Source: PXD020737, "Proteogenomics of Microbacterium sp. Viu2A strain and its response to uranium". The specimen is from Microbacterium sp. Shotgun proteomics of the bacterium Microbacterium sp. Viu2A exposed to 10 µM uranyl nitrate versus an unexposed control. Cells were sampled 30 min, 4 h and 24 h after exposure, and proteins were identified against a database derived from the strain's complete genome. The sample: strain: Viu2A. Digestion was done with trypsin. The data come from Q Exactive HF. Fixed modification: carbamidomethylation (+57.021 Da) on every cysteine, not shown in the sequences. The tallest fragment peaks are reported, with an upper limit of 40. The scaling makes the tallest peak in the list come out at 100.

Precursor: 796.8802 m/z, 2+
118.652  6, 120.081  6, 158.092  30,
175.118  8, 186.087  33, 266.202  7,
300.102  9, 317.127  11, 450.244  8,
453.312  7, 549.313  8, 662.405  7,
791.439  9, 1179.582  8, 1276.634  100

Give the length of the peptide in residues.
14 residues in total.

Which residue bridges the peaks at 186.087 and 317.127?
The gap comes to 131.040. The residue that fits is methionine (M), residue mass 131.040.

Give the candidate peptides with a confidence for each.
NAMPSWDEIVFGAR (0.99)

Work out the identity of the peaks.
175.118,y1 +R
450.244,y4 +FGA
549.313,y5 +V
662.405,y6 +I
791.439,y7 +E
1179.582,y10 +SWD
1276.634,y11 +P
186.087,b2 +NA
317.127,b3 +M
300.102,b3-NH3
158.092,a2
120.081,immonium F

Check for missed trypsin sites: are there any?
Zero.